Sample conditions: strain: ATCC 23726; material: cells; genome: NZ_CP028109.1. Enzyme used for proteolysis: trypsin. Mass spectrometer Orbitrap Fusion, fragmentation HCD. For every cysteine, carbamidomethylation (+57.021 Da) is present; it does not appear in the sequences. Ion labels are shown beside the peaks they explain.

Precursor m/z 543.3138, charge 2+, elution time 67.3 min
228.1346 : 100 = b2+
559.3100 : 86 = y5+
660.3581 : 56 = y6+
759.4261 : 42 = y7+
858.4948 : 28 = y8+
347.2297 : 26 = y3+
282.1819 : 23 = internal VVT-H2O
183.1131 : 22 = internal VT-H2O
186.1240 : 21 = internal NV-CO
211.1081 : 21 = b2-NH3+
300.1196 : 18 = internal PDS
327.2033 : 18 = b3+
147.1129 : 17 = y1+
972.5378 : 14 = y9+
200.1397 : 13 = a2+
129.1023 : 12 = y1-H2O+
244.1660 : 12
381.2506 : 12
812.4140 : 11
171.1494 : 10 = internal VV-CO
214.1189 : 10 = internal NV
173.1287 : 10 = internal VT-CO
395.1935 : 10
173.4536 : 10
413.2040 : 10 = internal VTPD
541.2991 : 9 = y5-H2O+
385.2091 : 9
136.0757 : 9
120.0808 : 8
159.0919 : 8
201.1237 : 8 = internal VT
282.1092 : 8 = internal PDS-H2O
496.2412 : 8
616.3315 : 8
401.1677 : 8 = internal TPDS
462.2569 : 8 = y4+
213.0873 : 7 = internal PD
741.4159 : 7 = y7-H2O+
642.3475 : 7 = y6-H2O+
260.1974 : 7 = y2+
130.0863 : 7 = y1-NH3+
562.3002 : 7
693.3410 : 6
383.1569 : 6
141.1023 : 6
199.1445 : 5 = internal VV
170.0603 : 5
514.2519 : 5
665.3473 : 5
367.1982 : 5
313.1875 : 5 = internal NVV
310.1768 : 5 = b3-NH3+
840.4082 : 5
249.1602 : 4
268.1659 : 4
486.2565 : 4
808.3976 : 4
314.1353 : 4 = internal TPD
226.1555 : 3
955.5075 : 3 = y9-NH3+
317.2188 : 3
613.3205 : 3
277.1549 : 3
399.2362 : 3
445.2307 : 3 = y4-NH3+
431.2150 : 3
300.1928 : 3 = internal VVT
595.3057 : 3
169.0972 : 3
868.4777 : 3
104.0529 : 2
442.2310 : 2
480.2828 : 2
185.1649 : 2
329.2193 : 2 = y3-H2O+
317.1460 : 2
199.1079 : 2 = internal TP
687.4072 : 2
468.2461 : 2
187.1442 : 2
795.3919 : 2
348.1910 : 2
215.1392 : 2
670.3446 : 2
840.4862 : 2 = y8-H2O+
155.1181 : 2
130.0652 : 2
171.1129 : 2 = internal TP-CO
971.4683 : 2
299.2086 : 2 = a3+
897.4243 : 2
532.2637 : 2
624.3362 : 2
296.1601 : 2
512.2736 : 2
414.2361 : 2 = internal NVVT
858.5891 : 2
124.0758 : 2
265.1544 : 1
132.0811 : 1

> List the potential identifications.
INVVTPDSLK
ID confidence: very strong

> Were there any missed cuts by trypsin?
No.